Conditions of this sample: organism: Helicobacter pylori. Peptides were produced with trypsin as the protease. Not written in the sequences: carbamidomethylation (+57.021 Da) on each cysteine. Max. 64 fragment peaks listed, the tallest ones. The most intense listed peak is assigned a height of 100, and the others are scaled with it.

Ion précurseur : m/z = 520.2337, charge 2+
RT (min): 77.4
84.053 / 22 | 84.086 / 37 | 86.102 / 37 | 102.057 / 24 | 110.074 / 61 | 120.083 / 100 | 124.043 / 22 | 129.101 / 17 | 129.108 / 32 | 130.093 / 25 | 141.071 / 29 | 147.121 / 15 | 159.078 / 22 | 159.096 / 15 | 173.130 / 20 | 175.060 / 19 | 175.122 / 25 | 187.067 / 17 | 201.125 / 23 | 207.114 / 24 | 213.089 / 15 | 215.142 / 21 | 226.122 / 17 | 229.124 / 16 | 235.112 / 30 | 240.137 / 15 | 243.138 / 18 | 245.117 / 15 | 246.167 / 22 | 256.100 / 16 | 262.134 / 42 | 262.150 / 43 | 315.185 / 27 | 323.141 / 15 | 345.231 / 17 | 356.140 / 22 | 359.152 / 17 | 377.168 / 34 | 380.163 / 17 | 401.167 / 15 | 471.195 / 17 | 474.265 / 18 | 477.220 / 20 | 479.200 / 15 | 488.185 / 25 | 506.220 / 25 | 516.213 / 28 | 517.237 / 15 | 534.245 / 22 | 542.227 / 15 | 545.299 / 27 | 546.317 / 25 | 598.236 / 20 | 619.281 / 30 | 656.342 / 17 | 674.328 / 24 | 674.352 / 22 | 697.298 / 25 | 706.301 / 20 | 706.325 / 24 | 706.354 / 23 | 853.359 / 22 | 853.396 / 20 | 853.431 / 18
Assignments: y3+ +DDK (377.168); y6+ +SLE (706.325); y7+ +F (853.396); b5+ (534.245); y1-H2O+ (129.101); y2-NH3+ (245.117); y3-H2O+ (359.152); a2+ (159.078); imm. F (120.083)
Best match: GEFSLEDDK 95%
Modifications: none
Formula: C44H66N10O19
Measured neutral mass: 1038.453 Da
Order taken from the database: G1-E2, S4-L5, D7-K9
Further peaks fit a co-eluting peptide: M[+15.9949]AHNAGVSVEAELGR, charge 3, m/z 519.59; its peaks: b3+ (356.140); y4+ (474.265); b6+ (598.236); y6+ (674.352)